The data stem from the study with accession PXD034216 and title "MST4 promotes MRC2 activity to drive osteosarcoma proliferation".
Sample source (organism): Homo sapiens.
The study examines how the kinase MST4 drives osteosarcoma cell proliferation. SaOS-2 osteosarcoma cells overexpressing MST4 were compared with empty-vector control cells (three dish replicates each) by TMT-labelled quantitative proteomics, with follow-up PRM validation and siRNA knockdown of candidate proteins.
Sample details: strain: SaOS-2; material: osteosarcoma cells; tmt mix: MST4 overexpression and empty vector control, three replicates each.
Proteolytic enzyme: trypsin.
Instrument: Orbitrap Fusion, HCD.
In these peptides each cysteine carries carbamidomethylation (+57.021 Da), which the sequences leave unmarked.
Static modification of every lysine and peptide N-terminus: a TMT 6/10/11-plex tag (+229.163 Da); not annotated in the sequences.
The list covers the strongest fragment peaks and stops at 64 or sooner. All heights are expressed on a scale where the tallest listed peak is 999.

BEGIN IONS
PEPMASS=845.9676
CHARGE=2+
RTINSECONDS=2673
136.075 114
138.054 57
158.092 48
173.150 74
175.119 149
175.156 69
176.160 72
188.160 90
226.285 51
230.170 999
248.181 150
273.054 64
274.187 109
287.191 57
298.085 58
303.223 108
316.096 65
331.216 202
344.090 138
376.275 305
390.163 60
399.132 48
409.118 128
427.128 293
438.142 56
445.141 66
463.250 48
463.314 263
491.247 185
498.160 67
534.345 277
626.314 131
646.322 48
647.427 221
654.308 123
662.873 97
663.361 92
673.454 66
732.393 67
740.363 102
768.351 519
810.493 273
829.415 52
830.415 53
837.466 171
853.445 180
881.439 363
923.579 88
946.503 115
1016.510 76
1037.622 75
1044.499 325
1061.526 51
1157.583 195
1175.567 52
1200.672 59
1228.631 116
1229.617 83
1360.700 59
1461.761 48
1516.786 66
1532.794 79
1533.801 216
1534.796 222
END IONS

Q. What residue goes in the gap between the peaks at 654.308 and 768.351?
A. The observed gap, 114.043, agrees with the residue mass of asparagine (N), 114.043.

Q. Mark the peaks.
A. {"immonium Y": 136.075, "cleaved tag": 230.170, "a1+": 303.223, "b1+": 331.216, "y1+": 376.275, "CYN internal": 438.142, "a2+": 463.250, "y2+": 463.314, "b2+": 491.247, "y3+": 534.345, "a3+": 626.314, "y4+": 647.427, "b3+": 654.308, "a4+": 740.363, "b4+": 768.351, "y5+": 810.493, "a5+": 853.445, "b5+": 881.439, "y6+": 923.579, "a6+": 1016.510, "y7+": 1037.622, "b6+": 1044.499, "b7+": 1157.583, "y8+": 1200.672, "b8+": 1228.631, "y9+": 1360.700}

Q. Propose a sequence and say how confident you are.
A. TCYNIYLASK
Chance of being right: 0.99
Could also be: none

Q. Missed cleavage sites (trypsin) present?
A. No.

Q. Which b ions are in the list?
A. b1, b2, b3, b4, b5, b6, b7 and b8.

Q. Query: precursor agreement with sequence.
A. Since the calculated m/z is 845.9656, the error works out to +2.4 ppm.